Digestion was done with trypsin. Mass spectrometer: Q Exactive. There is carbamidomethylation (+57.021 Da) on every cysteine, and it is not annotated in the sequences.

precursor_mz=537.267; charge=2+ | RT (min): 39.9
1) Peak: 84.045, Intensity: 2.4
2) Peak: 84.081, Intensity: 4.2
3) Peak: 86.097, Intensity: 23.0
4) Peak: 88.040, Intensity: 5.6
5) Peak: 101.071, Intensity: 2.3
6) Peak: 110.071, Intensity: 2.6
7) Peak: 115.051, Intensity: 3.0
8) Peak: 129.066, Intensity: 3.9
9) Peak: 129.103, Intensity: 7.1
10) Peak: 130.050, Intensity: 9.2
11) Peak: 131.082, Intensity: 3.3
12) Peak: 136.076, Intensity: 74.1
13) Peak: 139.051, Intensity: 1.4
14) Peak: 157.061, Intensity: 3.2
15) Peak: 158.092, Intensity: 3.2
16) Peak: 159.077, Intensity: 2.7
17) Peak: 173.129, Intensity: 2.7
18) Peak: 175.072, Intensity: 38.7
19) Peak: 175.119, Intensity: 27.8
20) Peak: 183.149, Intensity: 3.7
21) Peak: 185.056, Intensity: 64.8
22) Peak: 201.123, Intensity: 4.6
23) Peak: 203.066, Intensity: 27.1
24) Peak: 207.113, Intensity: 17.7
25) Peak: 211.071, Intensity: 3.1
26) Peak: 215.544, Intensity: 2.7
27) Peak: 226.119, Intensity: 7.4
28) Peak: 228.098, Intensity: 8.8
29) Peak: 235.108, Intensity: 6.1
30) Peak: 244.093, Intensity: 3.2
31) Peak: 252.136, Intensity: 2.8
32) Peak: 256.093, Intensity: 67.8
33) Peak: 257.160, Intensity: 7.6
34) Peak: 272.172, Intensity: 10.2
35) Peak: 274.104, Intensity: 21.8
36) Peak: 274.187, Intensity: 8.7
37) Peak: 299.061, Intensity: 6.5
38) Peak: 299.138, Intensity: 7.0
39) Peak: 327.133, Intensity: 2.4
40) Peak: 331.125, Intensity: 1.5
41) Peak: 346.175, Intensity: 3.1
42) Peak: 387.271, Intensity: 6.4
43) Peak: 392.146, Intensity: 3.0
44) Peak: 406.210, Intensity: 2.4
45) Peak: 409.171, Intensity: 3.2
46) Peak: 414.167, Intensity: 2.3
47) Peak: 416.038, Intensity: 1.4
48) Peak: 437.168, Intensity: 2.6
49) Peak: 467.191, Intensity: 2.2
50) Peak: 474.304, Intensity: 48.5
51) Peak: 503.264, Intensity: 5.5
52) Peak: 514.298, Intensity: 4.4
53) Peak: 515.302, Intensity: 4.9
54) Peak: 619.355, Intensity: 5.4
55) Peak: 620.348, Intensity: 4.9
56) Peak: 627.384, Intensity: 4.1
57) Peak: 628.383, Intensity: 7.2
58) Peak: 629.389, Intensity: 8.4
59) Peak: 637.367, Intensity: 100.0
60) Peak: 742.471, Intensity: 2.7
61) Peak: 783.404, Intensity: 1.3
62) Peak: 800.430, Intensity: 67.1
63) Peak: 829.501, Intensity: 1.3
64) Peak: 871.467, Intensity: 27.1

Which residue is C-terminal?
R (arginine).

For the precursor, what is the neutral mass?
1072.519 Da; that is (m/z − 1.00728) times 2.

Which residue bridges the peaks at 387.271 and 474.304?
Difference 87.033, in line with serine (S) (residue mass 87.032).

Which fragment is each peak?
{"175.12": "y1", "274.19": "y2", "387.27": "y3", "474.30": "y4", "637.37": "y5", "800.43": "y6", "871.47": "y7", "203.07": "b2", "274.10": "b3", "437.17": "b4", "158.09": "y1-NH3", "257.16": "y2-NH3", "619.36": "y5-H2O", "783.40": "y6-NH3", "185.06": "b2-H2O", "256.09": "b3-H2O", "88.04": "a1", "175.07": "a2", "409.17": "a4", "131.08": "int SA-CO", "159.08": "int SA", "173.13": "int SI-CO", "201.12": "int SI", "207.11": "int AY-CO", "235.11": "int AY", "299.14": "int YY-CO", "327.13": "int YY", "414.17": "int YYS", "86.10": "Imm-L/I", "136.08": "Imm-Y"}

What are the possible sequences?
{"DSAYYSIVR": 0.99}
Likely also present: AGDSLLIEPR, 2+, precursor 535.80. Ions: b2 129.07, b3 244.09, y2 272.17, b4 331.13, y4 514.30, y5 627.38